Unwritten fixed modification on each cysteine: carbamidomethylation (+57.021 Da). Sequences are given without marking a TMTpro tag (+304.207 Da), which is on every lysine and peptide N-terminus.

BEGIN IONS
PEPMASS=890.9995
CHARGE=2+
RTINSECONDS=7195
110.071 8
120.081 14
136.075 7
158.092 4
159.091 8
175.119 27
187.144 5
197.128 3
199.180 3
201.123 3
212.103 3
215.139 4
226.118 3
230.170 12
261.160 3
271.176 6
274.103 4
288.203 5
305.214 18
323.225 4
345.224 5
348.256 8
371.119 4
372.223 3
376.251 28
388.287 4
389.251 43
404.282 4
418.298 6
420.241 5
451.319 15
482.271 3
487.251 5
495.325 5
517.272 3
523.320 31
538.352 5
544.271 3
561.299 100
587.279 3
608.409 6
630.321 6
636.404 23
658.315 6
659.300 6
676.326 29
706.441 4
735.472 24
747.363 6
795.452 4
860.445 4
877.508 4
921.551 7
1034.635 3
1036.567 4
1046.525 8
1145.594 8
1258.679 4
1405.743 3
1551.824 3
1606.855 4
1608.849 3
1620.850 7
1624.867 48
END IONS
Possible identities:
- AFIVWLAN[Deamidated]GDTLR - 0.99
Modifications: deamidation on N8; Molecular formula: C77[13C]7H130N18[15N]2O22; Precursor mass error: +0.0 ppm; Bond coverage: 11 of 12; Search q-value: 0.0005; Protein: Transducin beta-like protein 2 (Tbl2, Q9R099); Taxon: Mus musculus; Order not fixed by the main ion series: G9-D10
Peak labels:
ion	m/z
imm(F)	120.081
y1-NH3	158.092
imm(W)	159.091
y1	175.119
TL-CO internal	187.144
TL-H2O internal	197.128
TL internal	215.139
FI internal	261.160
y2-NH3	271.176
GDT internal	274.103
y2	288.203
whole tag	305.214
a1	348.256
y3-NH3	372.223
b1	376.251
y3	389.251
y4-NH3	487.251
a2	495.325
b2	523.320
y5-NH3	544.271
y5	561.299
a3	608.409
b3	636.404
y6-H2O	658.315
y6-NH3	659.300
y6	676.326
b4	735.472
y7	747.363
y8	860.445
b5	921.551
b6	1034.635
y9	1046.525
y10	1145.594
y11	1258.679
y12	1405.743

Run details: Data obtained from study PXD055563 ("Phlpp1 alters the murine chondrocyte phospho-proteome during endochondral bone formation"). The biological material was derived from Mus musculus. Protease used: trypsin. The peptides were measured on Orbitrap Fusion Lumos.